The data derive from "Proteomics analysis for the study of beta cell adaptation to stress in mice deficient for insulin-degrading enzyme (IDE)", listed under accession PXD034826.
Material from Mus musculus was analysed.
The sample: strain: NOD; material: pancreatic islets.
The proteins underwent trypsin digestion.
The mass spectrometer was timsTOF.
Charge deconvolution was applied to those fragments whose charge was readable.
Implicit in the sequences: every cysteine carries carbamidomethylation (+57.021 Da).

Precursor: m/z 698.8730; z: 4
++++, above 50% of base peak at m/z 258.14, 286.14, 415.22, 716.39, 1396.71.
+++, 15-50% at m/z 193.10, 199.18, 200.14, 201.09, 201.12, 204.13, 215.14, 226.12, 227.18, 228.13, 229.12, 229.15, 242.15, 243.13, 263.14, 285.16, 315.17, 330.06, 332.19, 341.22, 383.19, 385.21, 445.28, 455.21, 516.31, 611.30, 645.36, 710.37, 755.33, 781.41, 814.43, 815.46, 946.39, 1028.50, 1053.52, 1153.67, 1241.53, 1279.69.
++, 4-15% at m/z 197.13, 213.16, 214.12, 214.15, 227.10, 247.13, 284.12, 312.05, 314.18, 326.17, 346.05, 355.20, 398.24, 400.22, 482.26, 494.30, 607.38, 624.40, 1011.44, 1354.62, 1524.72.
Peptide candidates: unknown
Neutral mass: 2791.463 Da